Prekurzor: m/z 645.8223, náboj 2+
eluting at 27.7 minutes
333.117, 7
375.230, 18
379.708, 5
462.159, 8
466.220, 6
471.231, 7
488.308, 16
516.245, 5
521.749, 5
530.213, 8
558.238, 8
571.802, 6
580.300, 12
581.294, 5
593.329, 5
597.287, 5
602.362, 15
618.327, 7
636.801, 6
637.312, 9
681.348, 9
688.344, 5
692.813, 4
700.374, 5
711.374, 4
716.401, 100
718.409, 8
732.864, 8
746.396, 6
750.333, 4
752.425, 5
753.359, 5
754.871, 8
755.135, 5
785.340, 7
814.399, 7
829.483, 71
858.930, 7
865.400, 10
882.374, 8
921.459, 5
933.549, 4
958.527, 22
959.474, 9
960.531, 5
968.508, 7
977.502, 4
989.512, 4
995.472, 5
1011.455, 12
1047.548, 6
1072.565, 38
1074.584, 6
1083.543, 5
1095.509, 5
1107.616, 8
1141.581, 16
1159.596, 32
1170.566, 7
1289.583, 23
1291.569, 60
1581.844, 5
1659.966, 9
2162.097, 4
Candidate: MSNELNNIISR [99%]
Molecular formula: C52H91N17O19S; Matched intensity: 50%; Cleavages seen: 8 of 10; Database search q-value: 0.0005; Protein: ATP-citrate synthase (ACLY, P53396); Neutral mass: 1289.630 Da; Order not fixed by the main ion series: I9-R11
Marked peaks:
- y3, 375.230
- y4, 488.308
- y5, 602.362
- y6, 716.401
- y7, 829.483
- y8, 958.527
- y9, 1072.565
- y10, 1159.596
- y10(2+), 580.300
- b3, 333.117
- b4, 462.159
- y10-H2O, 1141.581
- y10-NH3(2+), 571.802
- parent-H2O(2+), 636.801
- parent-NH3(2+), 637.312

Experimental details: The specimen is from Homo sapiens. The sample: material: pleural effusion cells; clinical group: epithelioid malignant pleural mesothelioma; extract: HLA class I peptides (W6/32 immunoprecipitation). A protease was not used on the sample before the peptides were measured. Instrument used: Bruker Daltonics timsTOF series.